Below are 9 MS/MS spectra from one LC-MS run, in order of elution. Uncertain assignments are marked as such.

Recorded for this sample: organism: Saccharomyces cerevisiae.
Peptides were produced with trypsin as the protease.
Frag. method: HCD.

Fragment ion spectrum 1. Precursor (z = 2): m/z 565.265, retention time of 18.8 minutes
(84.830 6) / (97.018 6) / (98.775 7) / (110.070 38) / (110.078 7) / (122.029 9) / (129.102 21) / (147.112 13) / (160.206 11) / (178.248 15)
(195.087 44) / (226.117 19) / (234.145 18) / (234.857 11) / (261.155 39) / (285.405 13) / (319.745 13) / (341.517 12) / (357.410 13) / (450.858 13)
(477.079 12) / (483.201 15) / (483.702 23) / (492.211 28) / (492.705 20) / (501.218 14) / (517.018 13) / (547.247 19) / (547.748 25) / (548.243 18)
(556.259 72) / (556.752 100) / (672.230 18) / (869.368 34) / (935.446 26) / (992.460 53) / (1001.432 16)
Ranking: {"HGESESNKNK": 0.90}
Chemical formula: C44H72N16O19 | Calculated monoisotopic mass: 1128.5160 Da | Backbone bonds with an ion: 4 of 9
Peaks accounted for:
(84.830 6) <?> / (97.018 6) <?> / (98.775 7) <?> / (110.070 38) <imm. H> / (110.078 7) <?> / (122.029 9) <?> / (129.102 21) <y1-H2O> / (147.112 13) <y1> / (160.206 11) <?> / (178.248 15) <?>
(195.087 44) <b2> / (226.117 19) <?> / (234.145 18) <?> / (234.857 11) <?> / (261.155 39) <y2> / (285.405 13) <?> / (319.745 13) <?> / (341.517 12) <?> / (357.410 13) <?> / (450.858 13) <?>
(477.079 12) <?> / (483.201 15) <b9-H2O++> / (483.702 23) <b9-NH3++> / (492.211 28) <b9++> / (492.705 20) <?> / (501.218 14) <?> / (517.018 13) <?> / (547.247 19) <?> / (547.748 25) <?> / (548.243 18) <?>
(556.259 72) <p-H2O++> / (556.752 100) <p-NH3++> / (672.230 18) <?> / (869.368 34) <b8> / (935.446 26) <y8> / (992.460 53) <y9> / (1001.432 16) <?>

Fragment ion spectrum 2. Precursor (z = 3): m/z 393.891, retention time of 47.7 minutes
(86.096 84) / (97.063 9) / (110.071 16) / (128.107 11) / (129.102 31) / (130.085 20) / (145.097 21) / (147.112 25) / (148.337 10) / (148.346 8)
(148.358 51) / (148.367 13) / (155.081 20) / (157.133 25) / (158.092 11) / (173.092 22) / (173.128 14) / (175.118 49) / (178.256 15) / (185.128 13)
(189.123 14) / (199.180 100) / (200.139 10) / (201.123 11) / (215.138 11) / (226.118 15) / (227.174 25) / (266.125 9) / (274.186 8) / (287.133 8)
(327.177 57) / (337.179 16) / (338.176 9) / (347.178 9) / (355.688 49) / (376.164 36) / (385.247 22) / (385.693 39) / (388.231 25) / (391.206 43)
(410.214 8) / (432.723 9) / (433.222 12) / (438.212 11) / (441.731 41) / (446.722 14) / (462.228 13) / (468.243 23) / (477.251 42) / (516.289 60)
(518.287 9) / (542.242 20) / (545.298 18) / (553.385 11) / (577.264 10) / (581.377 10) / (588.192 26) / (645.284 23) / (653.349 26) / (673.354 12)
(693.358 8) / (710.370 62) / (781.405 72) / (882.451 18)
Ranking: {"LLATAGHQNVR": 0.99}
Chemical formula: C50H86N18O15 | Calculated monoisotopic mass: 1178.6520 Da | Backbone bonds with an ion: 9 of 10
Peaks accounted for:
(86.096 84) <imm. L/I> / (97.063 9) <?> / (110.071 16) <imm. H> / (128.107 11) <?> / (129.102 31) <?> / (130.085 20) <?> / (145.097 21) <internal AT-CO> / (147.112 25) <?> / (148.337 10) <?> / (148.346 8) <?>
(148.358 51) <?> / (148.367 13) <?> / (155.081 20) <internal AT-H2O> / (157.133 25) <internal LA-CO> / (158.092 11) <y1-NH3> / (173.092 22) <internal AT> / (173.128 14) <?> / (175.118 49) <y1> / (178.256 15) <?> / (185.128 13) <internal LA>
(189.123 14) <?> / (199.180 100) <a2> / (200.139 10) <?> / (201.123 11) <?> / (215.138 11) <?> / (226.118 15) <?> / (227.174 25) <b2> / (266.125 9) <internal HQ> / (274.186 8) <y2> / (287.133 8) <?>
(327.177 57) <y5++> / (337.179 16) <?> / (338.176 9) <?> / (347.178 9) <y6-NH3++> / (355.688 49) <y6++> / (376.164 36) <?> / (385.247 22) <?> / (385.693 39) <?> / (388.231 25) <y3> / (391.206 43) <y7++>
(410.214 8) <?> / (432.723 9) <y8-H2O++> / (433.222 12) <y8-NH3++> / (438.212 11) <?> / (441.731 41) <y8++> / (446.722 14) <?> / (462.228 13) <?> / (468.243 23) <y9-H2O++> / (477.251 42) <y9++> / (516.289 60) <y4>
(518.287 9) <?> / (542.242 20) <?> / (545.298 18) <?> / (553.385 11) <?> / (577.264 10) <?> / (581.377 10) <?> / (588.192 26) <?> / (645.284 23) <?> / (653.349 26) <y5> / (673.354 12) <?>
(693.358 8) <?> / (710.370 62) <y6> / (781.405 72) <y7> / (882.451 18) <y8>

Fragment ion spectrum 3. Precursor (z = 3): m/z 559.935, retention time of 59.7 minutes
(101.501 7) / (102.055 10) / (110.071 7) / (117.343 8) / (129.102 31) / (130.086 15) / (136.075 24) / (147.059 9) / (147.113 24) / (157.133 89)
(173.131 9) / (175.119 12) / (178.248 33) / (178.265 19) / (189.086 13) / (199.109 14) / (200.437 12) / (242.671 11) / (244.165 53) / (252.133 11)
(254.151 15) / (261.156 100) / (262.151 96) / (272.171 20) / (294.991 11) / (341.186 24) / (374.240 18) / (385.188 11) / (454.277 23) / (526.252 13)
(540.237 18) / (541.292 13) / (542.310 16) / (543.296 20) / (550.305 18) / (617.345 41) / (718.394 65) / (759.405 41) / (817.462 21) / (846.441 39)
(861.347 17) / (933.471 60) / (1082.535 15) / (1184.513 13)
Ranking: {"TPNSGTC[+71.0371]EVTYIGHK": 0.90}
Peaks accounted for:
(101.501 7) <?> / (102.055 10) <imm. E> / (110.071 7) <imm. H> / (117.343 8) <?> / (129.102 31) <y1-H2O> / (130.086 15) <y1-NH3> / (136.075 24) <imm. Y> / (147.059 9) <?> / (147.113 24) <y1> / (157.133 89) <?>
(173.131 9) <?> / (175.119 12) <?> / (178.248 33) <?> / (178.265 19) <?> / (189.086 13) <?> / (199.109 14) <b2> / (200.437 12) <?> / (242.671 11) <?> / (244.165 53) <?> / (252.133 11) <?>
(254.151 15) <?> / (261.156 100) <?> / (262.151 96) <?> / (272.171 20) <?> / (294.991 11) <?> / (341.186 24) <?> / (374.240 18) <?> / (385.188 11) <?> / (454.277 23) <y4> / (526.252 13) <y14+++>
(540.237 18) <?> / (541.292 13) <?> / (542.310 16) <?> / (543.296 20) <?> / (550.305 18) <?> / (617.345 41) <y5> / (718.394 65) <y6> / (759.405 41) <?> / (817.462 21) <y7> / (846.441 39) <?>
(861.347 17) <b8> / (933.471 60) <?> / (1082.535 15) <?> / (1184.513 13) <?>

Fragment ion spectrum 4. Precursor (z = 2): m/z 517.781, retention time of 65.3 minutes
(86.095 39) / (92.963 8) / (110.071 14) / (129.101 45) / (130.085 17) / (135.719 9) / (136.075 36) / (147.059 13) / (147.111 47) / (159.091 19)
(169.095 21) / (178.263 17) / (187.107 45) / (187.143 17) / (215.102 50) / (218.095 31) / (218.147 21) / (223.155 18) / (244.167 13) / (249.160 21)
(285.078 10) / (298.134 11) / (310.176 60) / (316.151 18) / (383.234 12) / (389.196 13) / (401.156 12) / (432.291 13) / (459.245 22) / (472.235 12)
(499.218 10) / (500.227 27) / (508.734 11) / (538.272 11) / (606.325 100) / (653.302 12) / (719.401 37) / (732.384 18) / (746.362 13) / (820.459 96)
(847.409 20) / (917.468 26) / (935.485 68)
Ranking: {"VDTIC[+71.0371]TIAK": 0.90}
Peaks accounted for:
(86.095 39) <imm. L/I> / (92.963 8) <?> / (110.071 14) <?> / (129.101 45) <y1-H2O> / (130.085 17) <y1-NH3> / (135.719 9) <?> / (136.075 36) <?> / (147.059 13) <?> / (147.111 47) <y1> / (159.091 19) <?>
(169.095 21) <?> / (178.263 17) <?> / (187.107 45) <a2> / (187.143 17) <?> / (215.102 50) <b2> / (218.095 31) <?> / (218.147 21) <y2> / (223.155 18) <?> / (244.167 13) <?> / (249.160 21) <?>
(285.078 10) <?> / (298.134 11) <b3-H2O> / (310.176 60) <?> / (316.151 18) <b3> / (383.234 12) <?> / (389.196 13) <?> / (401.156 12) <?> / (432.291 13) <?> / (459.245 22) <y8-H2O++> / (472.235 12) <?>
(499.218 10) <?> / (500.227 27) <?> / (508.734 11) <?> / (538.272 11) <?> / (606.325 100) <y5> / (653.302 12) <?> / (719.401 37) <y6> / (732.384 18) <?> / (746.362 13) <?> / (820.459 96) <y7>
(847.409 20) <?> / (917.468 26) <y8-H2O> / (935.485 68) <y8>

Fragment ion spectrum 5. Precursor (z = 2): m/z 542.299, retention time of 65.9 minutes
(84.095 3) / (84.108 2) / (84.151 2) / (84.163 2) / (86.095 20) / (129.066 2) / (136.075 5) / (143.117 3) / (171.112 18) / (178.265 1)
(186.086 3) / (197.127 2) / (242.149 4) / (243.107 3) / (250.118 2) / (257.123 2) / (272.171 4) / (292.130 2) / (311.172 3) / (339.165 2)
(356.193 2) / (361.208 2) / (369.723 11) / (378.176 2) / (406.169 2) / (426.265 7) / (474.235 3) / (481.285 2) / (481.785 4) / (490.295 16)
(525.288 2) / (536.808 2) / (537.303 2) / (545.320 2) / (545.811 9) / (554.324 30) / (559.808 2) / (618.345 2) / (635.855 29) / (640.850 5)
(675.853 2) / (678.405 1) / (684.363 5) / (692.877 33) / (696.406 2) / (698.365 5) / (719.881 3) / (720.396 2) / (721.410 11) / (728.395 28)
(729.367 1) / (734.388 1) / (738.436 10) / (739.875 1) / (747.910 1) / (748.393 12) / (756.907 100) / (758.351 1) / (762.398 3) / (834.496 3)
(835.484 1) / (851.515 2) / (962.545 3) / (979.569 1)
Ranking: {"QINQPTNIR": 0.70, "anything else": 0.30}
Peaks accounted for:
(84.095 3) <?> / (84.108 2) <?> / (84.151 2) <?> / (84.163 2) <?> / (86.095 20) <imm. L/I> / (129.066 2) <?> / (136.075 5) <?> / (143.117 3) <?> / (171.112 18) <?> / (178.265 1) <?>
(186.086 3) <?> / (197.127 2) <?> / (242.149 4) <b2> / (243.107 3) <?> / (250.118 2) <?> / (257.123 2) <?> / (272.171 4) <?> / (292.130 2) <?> / (311.172 3) <?> / (339.165 2) <b3-NH3>
(356.193 2) <b3> / (361.208 2) <?> / (369.723 11) <?> / (378.176 2) <?> / (406.169 2) <?> / (426.265 7) <?> / (474.235 3) <?> / (481.285 2) <?> / (481.785 4) <?> / (490.295 16) <?>
(525.288 2) <?> / (536.808 2) <?> / (537.303 2) <?> / (545.320 2) <?> / (545.811 9) <?> / (554.324 30) <?> / (559.808 2) <?> / (618.345 2) <?> / (635.855 29) <?> / (640.850 5) <?>
(675.853 2) <?> / (678.405 1) <?> / (684.363 5) <?> / (692.877 33) <?> / (696.406 2) <?> / (698.365 5) <?> / (719.881 3) <?> / (720.396 2) <?> / (721.410 11) <?> / (728.395 28) <y6>
(729.367 1) <?> / (734.388 1) <?> / (738.436 10) <?> / (739.875 1) <?> / (747.910 1) <?> / (748.393 12) <?> / (756.907 100) <?> / (758.351 1) <?> / (762.398 3) <?> / (834.496 3) <?>
(835.484 1) <?> / (851.515 2) <?> / (962.545 3) <?> / (979.569 1) <?>

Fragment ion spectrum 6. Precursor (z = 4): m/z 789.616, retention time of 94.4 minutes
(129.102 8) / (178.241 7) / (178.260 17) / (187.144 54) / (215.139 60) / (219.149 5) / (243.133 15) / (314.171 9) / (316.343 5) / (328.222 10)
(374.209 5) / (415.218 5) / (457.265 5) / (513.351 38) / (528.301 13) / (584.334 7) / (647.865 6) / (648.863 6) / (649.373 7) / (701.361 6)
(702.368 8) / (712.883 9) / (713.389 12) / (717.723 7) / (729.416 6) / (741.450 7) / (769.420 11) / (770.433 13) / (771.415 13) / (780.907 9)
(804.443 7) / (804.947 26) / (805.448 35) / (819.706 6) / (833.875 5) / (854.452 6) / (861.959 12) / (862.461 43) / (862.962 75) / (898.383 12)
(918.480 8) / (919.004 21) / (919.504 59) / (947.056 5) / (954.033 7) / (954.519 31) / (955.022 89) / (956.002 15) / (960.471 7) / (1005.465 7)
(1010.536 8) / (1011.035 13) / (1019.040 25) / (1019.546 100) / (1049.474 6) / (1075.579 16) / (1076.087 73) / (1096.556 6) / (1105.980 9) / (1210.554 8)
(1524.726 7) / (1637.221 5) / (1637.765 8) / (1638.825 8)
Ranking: {"LKDWSAPFNSTIEM[+15.9949]TFHESQEFHETK": 0.60, "anything else": 0.40}
Peaks accounted for:
(129.102 8) <y1-H2O> / (178.241 7) <?> / (178.260 17) <?> / (187.144 54) <?> / (215.139 60) <?> / (219.149 5) <?> / (243.133 15) <?> / (314.171 9) <?> / (316.343 5) <?> / (328.222 10) <?>
(374.209 5) <?> / (415.218 5) <?> / (457.265 5) <?> / (513.351 38) <?> / (528.301 13) <?> / (584.334 7) <?> / (647.865 6) <?> / (648.863 6) <?> / (649.373 7) <?> / (701.361 6) <b6>
(702.368 8) <?> / (712.883 9) <?> / (713.389 12) <?> / (717.723 7) <?> / (729.416 6) <?> / (741.450 7) <?> / (769.420 11) <?> / (770.433 13) <?> / (771.415 13) <?> / (780.907 9) <?>
(804.443 7) <?> / (804.947 26) <?> / (805.448 35) <?> / (819.706 6) <?> / (833.875 5) <?> / (854.452 6) <?> / (861.959 12) <?> / (862.461 43) <?> / (862.962 75) <?> / (898.383 12) <y14++>
(918.480 8) <?> / (919.004 21) <?> / (919.504 59) <?> / (947.056 5) <?> / (954.033 7) <?> / (954.519 31) <?> / (955.022 89) <?> / (956.002 15) <?> / (960.471 7) <?> / (1005.465 7) <y8>
(1010.536 8) <?> / (1011.035 13) <?> / (1019.040 25) <?> / (1019.546 100) <?> / (1049.474 6) <?> / (1075.579 16) <?> / (1076.087 73) <?> / (1096.556 6) <?> / (1105.980 9) <y18++> / (1210.554 8) <?>
(1524.726 7) <?> / (1637.221 5) <?> / (1637.765 8) <?> / (1638.825 8) <?>

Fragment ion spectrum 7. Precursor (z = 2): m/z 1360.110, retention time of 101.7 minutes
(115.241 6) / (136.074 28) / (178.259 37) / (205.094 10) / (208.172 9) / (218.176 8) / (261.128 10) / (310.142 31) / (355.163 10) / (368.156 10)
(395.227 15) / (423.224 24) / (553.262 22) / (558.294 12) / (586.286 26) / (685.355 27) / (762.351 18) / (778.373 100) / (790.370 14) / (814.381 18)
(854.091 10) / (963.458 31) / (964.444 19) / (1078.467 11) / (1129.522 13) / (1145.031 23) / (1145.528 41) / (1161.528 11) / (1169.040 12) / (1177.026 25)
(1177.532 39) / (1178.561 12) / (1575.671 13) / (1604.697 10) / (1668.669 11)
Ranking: {"GFYPPDIYVEWQM[+15.9949]NGQPQENYK": 0.90}
Chemical formula: C125H171N29O38S | Calculated monoisotopic mass: 2718.2061 Da | Backbone bonds with an ion: 6 of 21
Peaks accounted for:
(115.241 6) <?> / (136.074 28) <imm. Y> / (178.259 37) <?> / (205.094 10) <b2> / (208.172 9) <?> / (218.176 8) <?> / (261.128 10) <?> / (310.142 31) <?> / (355.163 10) <internal PQE> / (368.156 10) <b3>
(395.227 15) <?> / (423.224 24) <internal PPDI> / (553.262 22) <y4> / (558.294 12) <?> / (586.286 26) <internal PPDIY> / (685.355 27) <internal PPDIYV> / (762.351 18) <?> / (778.373 100) <y6> / (790.370 14) <b7> / (814.381 18) <?>
(854.091 10) <?> / (963.458 31) <y8> / (964.444 19) <?> / (1078.467 11) <?> / (1129.522 13) <?> / (1145.031 23) <?> / (1145.528 41) <?> / (1161.528 11) <?> / (1169.040 12) <?> / (1177.026 25) <?>
(1177.532 39) <?> / (1178.561 12) <?> / (1575.671 13) <?> / (1604.697 10) <?> / (1668.669 11) <?>

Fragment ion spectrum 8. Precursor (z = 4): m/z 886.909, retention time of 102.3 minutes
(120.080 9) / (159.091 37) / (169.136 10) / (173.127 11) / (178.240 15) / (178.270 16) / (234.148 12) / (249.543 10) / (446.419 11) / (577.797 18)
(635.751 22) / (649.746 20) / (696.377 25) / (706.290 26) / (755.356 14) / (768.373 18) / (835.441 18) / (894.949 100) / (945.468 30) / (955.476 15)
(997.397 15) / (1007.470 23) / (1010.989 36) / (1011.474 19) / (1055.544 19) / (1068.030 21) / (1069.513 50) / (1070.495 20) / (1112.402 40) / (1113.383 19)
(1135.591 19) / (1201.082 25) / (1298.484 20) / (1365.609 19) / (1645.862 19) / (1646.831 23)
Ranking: {"DM[+15.9949]GGRDEGYDWLIMTPGVGLDDKGDALGQQYR": 0.90}
Chemical formula: C151H230N42O53S2 | Calculated monoisotopic mass: 3543.6035 Da | Backbone bonds with an ion: 10 of 31
Peaks accounted for:
(120.080 9) <?> / (159.091 37) <imm. W> / (169.136 10) <?> / (173.127 11) <?> / (178.240 15) <?> / (178.270 16) <?> / (234.148 12) <?> / (249.543 10) <?> / (446.419 11) <?> / (577.797 18) <?>
(635.751 22) <?> / (649.746 20) <b11++> / (696.377 25) <?> / (706.290 26) <b12++> / (755.356 14) <?> / (768.373 18) <y14++> / (835.441 18) <y7> / (894.949 100) <y17++> / (945.468 30) <y18++> / (955.476 15) <?>
(997.397 15) <?> / (1007.470 23) <y9> / (1010.989 36) <y19++> / (1011.474 19) <?> / (1055.544 19) <?> / (1068.030 21) <?> / (1069.513 50) <?> / (1070.495 20) <?> / (1112.402 40) <b10> / (1113.383 19) <?>
(1135.591 19) <y10> / (1201.082 25) <?> / (1298.484 20) <b11> / (1365.609 19) <?> / (1645.862 19) <?> / (1646.831 23) <?>

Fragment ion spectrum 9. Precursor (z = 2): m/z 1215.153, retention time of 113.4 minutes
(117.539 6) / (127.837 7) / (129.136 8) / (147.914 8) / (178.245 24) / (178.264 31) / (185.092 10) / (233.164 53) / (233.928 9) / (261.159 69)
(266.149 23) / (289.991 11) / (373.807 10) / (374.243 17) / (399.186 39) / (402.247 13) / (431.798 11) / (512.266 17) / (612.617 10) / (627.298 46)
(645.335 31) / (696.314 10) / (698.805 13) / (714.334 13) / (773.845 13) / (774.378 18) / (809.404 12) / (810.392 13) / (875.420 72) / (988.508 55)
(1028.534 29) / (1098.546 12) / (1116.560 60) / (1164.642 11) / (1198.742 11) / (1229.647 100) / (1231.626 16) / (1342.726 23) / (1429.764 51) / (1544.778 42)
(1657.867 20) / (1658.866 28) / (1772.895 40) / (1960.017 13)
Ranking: {"LFLPSVDLDSILQLTENELNR": 0.99}
Chemical formula: C108H177N27O36 | Calculated monoisotopic mass: 2428.2850 Da | Backbone bonds with an ion: 14 of 20
Peaks accounted for:
(117.539 6) <?> / (127.837 7) <?> / (129.136 8) <?> / (147.914 8) <?> / (178.245 24) <?> / (178.264 31) <?> / (185.092 10) <internal PS> / (233.164 53) <a2> / (233.928 9) <?> / (261.159 69) <b2>
(266.149 23) <?> / (289.991 11) <?> / (373.807 10) <?> / (374.243 17) <b3> / (399.186 39) <internal PSVD> / (402.247 13) <y3> / (431.798 11) <?> / (512.266 17) <?> / (612.617 10) <?> / (627.298 46) <internal PSVDLD>
(645.335 31) <y5> / (696.314 10) <?> / (698.805 13) <?> / (714.334 13) <?> / (773.845 13) <?> / (774.378 18) <y6> / (809.404 12) <?> / (810.392 13) <?> / (875.420 72) <y7> / (988.508 55) <y8>
(1028.534 29) <y18++> / (1098.546 12) <y9-H2O> / (1116.560 60) <y9> / (1164.642 11) <?> / (1198.742 11) <?> / (1229.647 100) <y10> / (1231.626 16) <?> / (1342.726 23) <y11> / (1429.764 51) <y12> / (1544.778 42) <y13>
(1657.867 20) <y14> / (1658.866 28) <y14 M+1> / (1772.895 40) <y15> / (1960.017 13) <?>